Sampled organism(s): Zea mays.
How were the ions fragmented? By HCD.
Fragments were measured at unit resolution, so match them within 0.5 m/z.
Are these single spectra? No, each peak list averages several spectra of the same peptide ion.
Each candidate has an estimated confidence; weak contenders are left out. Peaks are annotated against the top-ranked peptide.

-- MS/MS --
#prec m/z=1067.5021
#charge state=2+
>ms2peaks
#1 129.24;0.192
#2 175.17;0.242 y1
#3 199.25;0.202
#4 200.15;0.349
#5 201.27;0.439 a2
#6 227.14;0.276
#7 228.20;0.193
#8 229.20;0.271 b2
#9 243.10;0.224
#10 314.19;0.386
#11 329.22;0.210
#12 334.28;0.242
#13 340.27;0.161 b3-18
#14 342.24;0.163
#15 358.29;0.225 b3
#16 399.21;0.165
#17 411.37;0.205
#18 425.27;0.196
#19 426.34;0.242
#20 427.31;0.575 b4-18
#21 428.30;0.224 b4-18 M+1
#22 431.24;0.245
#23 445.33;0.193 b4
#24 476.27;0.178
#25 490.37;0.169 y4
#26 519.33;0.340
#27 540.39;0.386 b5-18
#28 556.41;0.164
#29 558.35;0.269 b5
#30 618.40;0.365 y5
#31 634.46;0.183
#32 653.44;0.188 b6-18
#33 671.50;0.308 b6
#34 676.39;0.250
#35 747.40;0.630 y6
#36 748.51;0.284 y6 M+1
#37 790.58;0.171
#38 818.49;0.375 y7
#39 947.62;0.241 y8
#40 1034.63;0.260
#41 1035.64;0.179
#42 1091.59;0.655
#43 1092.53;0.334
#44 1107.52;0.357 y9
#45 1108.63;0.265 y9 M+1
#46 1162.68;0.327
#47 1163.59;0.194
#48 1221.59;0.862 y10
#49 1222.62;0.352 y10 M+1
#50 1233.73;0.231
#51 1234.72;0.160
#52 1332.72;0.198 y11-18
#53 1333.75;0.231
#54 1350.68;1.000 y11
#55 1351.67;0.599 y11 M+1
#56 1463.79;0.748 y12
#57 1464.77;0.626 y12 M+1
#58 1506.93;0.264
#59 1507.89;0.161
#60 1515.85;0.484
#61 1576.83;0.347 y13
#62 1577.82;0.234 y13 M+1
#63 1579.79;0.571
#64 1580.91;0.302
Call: DLESLLLENC(cam)EAEQSEVR
ID confidence: 99%
Modifications: carbamidomethylation on C10
Calculated monoisotopic mass: 2132.9896 Da
Backbone bonds with an ion: 14 of 17
Stretches of unproven order: D1-L2, S15-V17